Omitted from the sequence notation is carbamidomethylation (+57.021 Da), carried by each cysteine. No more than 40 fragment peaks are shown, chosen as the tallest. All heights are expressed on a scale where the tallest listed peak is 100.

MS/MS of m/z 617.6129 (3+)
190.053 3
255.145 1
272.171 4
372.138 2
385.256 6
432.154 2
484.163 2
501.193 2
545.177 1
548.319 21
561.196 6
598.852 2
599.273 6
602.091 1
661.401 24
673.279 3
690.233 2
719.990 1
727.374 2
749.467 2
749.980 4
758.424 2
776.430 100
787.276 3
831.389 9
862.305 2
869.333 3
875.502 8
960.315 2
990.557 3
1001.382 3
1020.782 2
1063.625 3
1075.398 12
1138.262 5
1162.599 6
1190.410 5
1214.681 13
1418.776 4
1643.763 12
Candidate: (ac)-M(ox)QNEEGDNVDLYIPR
ID confidence: almost certain, 99%
Other candidates: none
Mass error: +0.9 ppm; Bonds covered: 10 of 14; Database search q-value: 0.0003; Residues the ladder does not order: Q2-N3, G6-N8, P14-R15
Matched peaks: 272.171: y(2), 385.256: y(3), 548.319: y(4), 661.401: y(5), 776.430: y(6), 875.502: y(7), 831.389: y(14)(2+), 190.053: b(1), 432.154: b(3), 561.196: b(4), 690.233: b(5), 1075.398: b(9), 255.145: y(2)-NH3, 758.424: y(6)-H2O, 1643.763: y(14)-H2O, 501.193: int QNEE

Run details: Sample organism: Physcomitrium patens. Proteins were proteolysed with trypsin. The data come from LTQ Orbitrap Velos.